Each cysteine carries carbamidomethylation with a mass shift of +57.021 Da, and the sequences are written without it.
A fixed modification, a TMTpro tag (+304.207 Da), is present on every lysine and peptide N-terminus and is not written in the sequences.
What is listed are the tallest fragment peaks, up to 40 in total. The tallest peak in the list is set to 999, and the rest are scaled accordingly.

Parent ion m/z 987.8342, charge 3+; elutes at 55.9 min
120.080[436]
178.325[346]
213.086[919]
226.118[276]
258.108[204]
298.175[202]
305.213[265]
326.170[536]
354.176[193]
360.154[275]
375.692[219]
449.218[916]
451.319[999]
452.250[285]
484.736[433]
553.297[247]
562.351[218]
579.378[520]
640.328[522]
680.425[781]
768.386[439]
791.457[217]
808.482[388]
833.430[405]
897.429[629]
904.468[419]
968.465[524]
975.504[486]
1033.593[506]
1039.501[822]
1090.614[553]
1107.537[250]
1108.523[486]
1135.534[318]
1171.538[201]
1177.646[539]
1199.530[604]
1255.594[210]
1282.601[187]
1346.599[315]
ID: M(ox)TSQEAACFPDIISGPQQTQK
Posterior probability: 0.99
Matched intensity: 82%; Protein match: Lysine-specific histone demethylase 1A (KDM1A, O60341); Residues the ladder does not order: P10-I13, P16-Q17
Fragment matches:
120.08,Imm-F
213.09,int PD
226.12,int PQ
258.11,int QE
305.21,whole tag
326.17,int PDI
354.18,int PQQ
360.15,int FPD
451.32,y1
452.25,b1
553.30,b2
562.35,y2-NH3
579.38,y2
640.33,b3
680.43,y3
768.39,b4
791.46,y4-NH3
808.48,y4
833.43,b5-CH4SO
897.43,b5
904.47,b6-CH4SO
968.47,b6
975.50,b7-CH4SO
1033.59,y6
1039.50,b7
1090.61,y7
1135.53,b8-CH4SO
1171.54,a8
1177.65,y8
1199.53,b8
1282.60,b9-CH4SO
1346.60,b9

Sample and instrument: Species of origin: Homo sapiens. enzyme=trypsin. Acquisition details: instrument Orbitrap Fusion Lumos, fragmentation HCD.